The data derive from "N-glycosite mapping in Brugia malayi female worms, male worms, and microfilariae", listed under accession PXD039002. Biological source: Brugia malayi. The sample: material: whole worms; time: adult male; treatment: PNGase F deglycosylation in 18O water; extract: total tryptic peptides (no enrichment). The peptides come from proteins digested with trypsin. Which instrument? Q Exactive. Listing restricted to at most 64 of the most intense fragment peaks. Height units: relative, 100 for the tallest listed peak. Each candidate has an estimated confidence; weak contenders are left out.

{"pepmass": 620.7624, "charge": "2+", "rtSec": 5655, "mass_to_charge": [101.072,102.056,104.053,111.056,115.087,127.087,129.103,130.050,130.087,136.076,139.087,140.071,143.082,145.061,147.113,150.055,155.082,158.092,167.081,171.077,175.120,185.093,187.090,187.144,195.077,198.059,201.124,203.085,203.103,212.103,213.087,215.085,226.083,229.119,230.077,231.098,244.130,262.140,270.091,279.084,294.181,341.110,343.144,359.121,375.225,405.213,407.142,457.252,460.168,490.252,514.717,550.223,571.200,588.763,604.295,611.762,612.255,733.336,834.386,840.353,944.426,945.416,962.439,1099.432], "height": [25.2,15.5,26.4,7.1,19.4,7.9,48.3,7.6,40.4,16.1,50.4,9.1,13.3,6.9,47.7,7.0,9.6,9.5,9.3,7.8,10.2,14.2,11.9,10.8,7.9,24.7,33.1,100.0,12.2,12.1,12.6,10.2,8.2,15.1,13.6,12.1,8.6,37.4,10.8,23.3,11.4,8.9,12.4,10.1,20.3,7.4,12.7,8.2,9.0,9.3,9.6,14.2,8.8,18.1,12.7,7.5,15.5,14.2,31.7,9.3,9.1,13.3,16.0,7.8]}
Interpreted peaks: 147.11: y1 +K | 262.14: y2 +D | 375.23: y3 +L | 490.25: y4 +D | 604.30: y5 +N | 733.34: y6 +E | 834.39: y7 +T | 962.44: y8 +Q | 279.08: b2 +M[+15.9949]M | 407.14: b3 +Q | 129.10: y1-H2O | 130.09: y1-NH3 | 244.13: y2-H2O | 944.43: y8-H2O | 945.42: y8-NH3 | 215.09: b2-CH4SO | 343.14: b3-CH4SO | 588.76: precursor-CH4SO 2+ | 611.76: precursor-H2O 2+ | 612.26: precursor-NH3 2+ | 341.11: internal-END-H2O | 359.12: internal-END | 460.17: internal-TEND | 101.07: imm. Q | 102.06: imm. E | 104.05: imm. M
Rank 1: M[+15.9949]MQTENDLDK (moderate) or MM[+15.9949]QTENDLDK (very weak)
The site of the modification is ambiguous.